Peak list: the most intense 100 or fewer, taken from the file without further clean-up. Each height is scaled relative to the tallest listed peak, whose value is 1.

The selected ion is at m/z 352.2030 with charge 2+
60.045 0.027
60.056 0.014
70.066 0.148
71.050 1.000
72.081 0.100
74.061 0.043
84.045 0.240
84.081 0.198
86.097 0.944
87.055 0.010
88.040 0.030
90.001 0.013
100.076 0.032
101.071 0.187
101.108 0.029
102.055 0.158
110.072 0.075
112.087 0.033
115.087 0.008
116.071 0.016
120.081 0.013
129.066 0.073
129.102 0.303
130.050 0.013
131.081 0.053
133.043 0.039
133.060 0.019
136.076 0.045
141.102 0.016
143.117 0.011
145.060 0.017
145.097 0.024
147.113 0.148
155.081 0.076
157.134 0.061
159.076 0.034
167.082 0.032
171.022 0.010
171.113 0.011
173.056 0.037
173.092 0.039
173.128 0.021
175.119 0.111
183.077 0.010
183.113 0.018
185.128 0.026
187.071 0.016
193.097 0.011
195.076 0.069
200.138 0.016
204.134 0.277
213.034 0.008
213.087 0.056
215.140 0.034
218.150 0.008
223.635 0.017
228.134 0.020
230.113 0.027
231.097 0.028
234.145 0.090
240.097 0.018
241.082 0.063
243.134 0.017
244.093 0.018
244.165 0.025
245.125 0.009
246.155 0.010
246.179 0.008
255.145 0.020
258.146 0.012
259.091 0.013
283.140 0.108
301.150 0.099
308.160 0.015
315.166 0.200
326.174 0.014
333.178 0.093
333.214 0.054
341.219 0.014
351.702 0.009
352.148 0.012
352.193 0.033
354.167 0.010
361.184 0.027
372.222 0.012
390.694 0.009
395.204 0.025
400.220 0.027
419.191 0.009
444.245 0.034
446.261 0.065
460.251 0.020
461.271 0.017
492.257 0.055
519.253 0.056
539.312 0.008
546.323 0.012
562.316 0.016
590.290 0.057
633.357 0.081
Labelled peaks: 147.113: y1 +K | 446.261: y4 +GEL | 223.635: y4++ | 171.113: b2 +VA | 258.146: b3 +S | 315.166: b4 +G | 129.102: y1-H2O | 143.117: a2 | 60.045: immonium S | 72.081: immonium V | 84.045: immonium E-H2O | 84.081: immonium K-NH3 | 86.097: immonium L/I | 101.108: immonium K | 102.055: immonium E
Top hit: VASGELK, less likely, 30%

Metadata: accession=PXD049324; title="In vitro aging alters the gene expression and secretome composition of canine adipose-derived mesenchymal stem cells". The biological material was derived from Canis lupus familiaris. Sample conditions: strain: adipose-derived mesenchymal stem cells; material: secretome (conditioned culture medium); health: healthy donor; medium: serum-free DMEM low glucose, 48 h; extract: TCA/deoxycholate protein precipitation, trypsin digest. Enzymatic digestion was performed using trypsin. Instrument | Q Exactive Plus.